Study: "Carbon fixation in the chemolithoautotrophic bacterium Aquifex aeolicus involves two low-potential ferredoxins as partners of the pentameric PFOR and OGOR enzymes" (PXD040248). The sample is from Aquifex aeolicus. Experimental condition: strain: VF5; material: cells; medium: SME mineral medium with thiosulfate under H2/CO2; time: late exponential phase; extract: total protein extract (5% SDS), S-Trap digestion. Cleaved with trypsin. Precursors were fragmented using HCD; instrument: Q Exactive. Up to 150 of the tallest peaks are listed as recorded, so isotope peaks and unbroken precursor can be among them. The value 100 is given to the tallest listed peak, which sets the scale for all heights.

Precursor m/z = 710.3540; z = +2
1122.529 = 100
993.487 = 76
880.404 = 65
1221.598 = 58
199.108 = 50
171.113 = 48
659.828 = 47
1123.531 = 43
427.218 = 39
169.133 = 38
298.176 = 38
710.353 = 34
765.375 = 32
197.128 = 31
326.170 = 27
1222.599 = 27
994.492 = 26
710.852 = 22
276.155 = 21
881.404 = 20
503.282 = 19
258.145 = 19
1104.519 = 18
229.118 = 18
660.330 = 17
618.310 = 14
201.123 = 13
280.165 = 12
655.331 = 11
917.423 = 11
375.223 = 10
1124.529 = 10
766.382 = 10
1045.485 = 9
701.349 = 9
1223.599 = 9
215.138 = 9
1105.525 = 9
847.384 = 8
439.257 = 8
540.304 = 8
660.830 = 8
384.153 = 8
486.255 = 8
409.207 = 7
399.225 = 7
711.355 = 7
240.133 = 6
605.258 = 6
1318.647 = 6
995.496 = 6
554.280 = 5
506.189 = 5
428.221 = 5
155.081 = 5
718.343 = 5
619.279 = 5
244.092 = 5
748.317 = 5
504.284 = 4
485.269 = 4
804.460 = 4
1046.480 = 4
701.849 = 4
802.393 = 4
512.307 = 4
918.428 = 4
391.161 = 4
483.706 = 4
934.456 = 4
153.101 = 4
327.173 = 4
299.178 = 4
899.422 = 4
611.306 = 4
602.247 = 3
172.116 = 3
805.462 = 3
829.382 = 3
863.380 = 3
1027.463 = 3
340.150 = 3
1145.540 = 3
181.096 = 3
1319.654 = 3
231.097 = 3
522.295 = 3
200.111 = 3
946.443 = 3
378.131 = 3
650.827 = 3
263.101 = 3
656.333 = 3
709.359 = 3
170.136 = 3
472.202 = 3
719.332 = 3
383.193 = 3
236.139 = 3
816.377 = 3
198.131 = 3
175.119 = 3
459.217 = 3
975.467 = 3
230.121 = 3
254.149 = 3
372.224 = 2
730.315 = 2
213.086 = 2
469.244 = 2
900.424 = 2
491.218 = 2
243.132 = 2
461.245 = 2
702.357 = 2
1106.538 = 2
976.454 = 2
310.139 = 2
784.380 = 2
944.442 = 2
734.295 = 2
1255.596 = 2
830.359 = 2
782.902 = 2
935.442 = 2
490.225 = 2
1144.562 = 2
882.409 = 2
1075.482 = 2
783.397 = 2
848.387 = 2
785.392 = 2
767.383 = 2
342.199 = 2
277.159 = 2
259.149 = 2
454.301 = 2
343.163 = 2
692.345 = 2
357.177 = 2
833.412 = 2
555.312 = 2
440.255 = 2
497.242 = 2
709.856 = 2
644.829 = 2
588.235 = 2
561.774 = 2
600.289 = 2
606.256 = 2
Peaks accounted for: 169.13 is PV-CO internal; 170.14 is PV-CO internal M+1; 171.11 is a2; 172.12 is a2 M+1; 181.10 is b2-H2O; 197.13 is PV internal; 198.13 is PV internal M+1; 199.11 is b2; 200.11 is b2 M+1; 201.12 is VE-CO internal; 215.14 is EL-CO internal; 229.12 is VE internal; 230.12 is VE internal M+1; 243.13 is EL internal; 244.09 is DQ internal; 258.15 is y2-H2O; 259.15 is y2-H2O M+1; 263.10 is DF internal; 276.16 is y2; 277.16 is y2 M+1; 280.17 is b3-H2O; 298.18 is b3; 299.18 is b3 M+1; 326.17 is PVE internal; 327.17 is PVE internal M+1; 342.20 is VEL internal; 343.16 is DQV internal; 357.18 is QVE internal; 375.22 is y3; 378.13 is DFD internal; 383.19 is y6^2; 391.16 is FDQ internal; 399.23 is a4; 409.21 is b4-H2O; 427.22 is b4; 428.22 is b4 M+1; 439.26 is PVEL internal; 472.20 is DQVE internal; 485.27 is y4-H2O; 486.26 is y4-NH3; 503.28 is y4; 504.28 is y4 M+1; 506.19 is DFDQ internal; 512.31 is a5; 522.30 is b5-H2O; 540.30 is b5; 554.28 is PVELD internal; 561.77 is y9^2; 611.31 is y10^2; 618.31 is y5; 650.83 is y11-H2O^2; 655.33 is b6; 656.33 is b6 M+1; 659.83 is y11^2; 660.33 is y11^2 M+1; 660.83 is y11^2 M+2; 701.35 is precursor-H2O^2; 701.85 is precursor-H2O^2 M+1; 702.36 is precursor-H2O^2 M+2; 710.35 is precursor^2; 710.85 is precursor^2 M+1; 711.36 is precursor^2 M+2; 765.38 is y6; 766.38 is y6 M+1; 767.38 is y6 M+2; 784.38 is b7-H2O; 802.39 is b7; 863.38 is y7-NH3; 880.40 is y7; 881.40 is y7 M+1; 882.41 is y7 M+2; 899.42 is b8-H2O; 900.42 is b8-H2O M+1; 917.42 is b8; 918.43 is b8 M+1; 976.45 is y8-NH3; 993.49 is y8; 994.49 is y8 M+1; 995.50 is y8 M+2; 1027.46 is b9-H2O; 1045.49 is b9; 1046.48 is b9 M+1; 1104.52 is y9-H2O; 1105.53 is y9-H2O M+1; 1106.54 is y9-H2O M+2; 1122.53 is y9; 1123.53 is y9 M+1; 1124.53 is y9 M+2; 1221.60 is y10; 1222.60 is y10 M+1; 1223.60 is y10 M+2; 1318.65 is y11; 1319.65 is y11 M+1
Call: TPVELDFDQVEK
Probability correct: 99%
Elemental formula: C63H98N14O23 | Error: +0.4 ppm | Backbone bonds with an ion: 10 of 11 | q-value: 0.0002 | Protein's organism: Aquifex aeolicus | Observed mass: 1418.693 Da | Specificity: one end was not made by the enzyme | Order not shown by the fragments: E11-K12